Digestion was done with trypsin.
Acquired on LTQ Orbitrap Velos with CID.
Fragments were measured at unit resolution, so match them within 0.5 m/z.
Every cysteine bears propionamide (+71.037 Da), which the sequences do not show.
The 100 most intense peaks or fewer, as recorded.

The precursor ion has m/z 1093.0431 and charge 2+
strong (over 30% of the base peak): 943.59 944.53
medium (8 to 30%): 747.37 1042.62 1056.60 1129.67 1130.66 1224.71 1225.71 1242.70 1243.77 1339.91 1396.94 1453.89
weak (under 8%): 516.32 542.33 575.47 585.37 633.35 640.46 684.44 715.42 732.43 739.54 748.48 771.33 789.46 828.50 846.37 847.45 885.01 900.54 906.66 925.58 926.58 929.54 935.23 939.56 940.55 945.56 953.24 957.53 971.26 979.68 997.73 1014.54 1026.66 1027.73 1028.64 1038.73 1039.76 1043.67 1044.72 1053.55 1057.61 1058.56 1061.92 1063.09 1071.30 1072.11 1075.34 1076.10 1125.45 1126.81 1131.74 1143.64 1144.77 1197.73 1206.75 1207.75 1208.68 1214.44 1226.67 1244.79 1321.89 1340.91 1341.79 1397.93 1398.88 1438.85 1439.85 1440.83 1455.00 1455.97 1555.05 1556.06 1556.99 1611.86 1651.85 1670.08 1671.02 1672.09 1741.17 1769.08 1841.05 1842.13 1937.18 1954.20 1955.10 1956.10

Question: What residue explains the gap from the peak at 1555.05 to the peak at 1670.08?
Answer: The gap amounts to 115.03; the matching residue is aspartate (D) at residue mass 115.03.

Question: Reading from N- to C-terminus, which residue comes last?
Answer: It is arginine (R).

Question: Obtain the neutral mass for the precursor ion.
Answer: Mass (neutral) 2184.072 Da, computed as (m/z − 1.00728) × 2.

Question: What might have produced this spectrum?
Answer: GMEVVDTGGPISVPVGDETLGR [confident, 99%]

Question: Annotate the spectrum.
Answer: 943.59 (y9 or b10) | 1242.70 (y12 or b13) | 1224.71 (b13-H2O or y12-H2O) | 1129.67 (y11) | 1339.91 (y13) | 1042.62 (y10) | 1130.66 (y11 isotope) | 1056.60 (b11) | 1453.89 (y15) | 1396.94 (y14) | 747.37 (y7) | 1340.91 (y13 isotope) | 1555.05 (y16) | 1043.67 (y10 isotope) | 1455.00 (y15 isotope) | 1397.93 (y14 isotope) | 1143.64 (b12) | 1670.08 (y17) | 1556.06 (y16 isotope) | 1671.02 (y17 isotope) | 1438.85 (b15) | 1144.77 (b12 isotope) | 1125.45 (b12-H2O) | 1038.73 (b11-H2O) | 1057.61 (b11 isotope) | 748.48 (y7 isotope) | 885.01 (y18 2+) | 1954.20 (b20) | 771.33 (b8-H2O) | 789.46 (b8) | 1439.85 (b15 isotope) | 1039.76 (b11-H2O isotope) | 1955.10 (b20 isotope)